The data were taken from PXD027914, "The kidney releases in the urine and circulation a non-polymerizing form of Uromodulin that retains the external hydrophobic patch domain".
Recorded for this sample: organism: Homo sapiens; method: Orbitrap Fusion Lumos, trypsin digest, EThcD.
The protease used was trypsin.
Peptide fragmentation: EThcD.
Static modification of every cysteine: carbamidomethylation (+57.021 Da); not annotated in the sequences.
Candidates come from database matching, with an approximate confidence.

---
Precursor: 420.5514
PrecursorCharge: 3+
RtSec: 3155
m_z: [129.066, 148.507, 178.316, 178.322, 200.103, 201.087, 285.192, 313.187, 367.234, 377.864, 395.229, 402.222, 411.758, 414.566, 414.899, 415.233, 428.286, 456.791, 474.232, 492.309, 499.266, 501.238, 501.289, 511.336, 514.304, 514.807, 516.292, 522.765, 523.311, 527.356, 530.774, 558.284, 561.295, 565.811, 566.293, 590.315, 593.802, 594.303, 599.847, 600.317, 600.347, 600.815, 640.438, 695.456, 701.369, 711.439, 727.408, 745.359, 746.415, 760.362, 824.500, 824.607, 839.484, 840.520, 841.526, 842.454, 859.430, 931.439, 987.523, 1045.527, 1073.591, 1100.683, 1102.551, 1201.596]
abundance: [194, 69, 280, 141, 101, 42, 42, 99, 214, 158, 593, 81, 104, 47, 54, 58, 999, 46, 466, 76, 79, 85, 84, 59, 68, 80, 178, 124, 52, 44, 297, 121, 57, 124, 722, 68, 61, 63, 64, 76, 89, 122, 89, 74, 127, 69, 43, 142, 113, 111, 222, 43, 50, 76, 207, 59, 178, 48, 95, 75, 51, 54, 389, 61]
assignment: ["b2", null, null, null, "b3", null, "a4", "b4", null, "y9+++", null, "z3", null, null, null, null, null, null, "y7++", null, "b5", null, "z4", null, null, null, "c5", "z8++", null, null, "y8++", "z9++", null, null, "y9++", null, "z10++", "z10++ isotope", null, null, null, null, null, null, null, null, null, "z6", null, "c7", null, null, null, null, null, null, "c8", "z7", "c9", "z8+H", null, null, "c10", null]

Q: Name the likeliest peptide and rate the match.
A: {"GAALWDEVKDR": "99%"}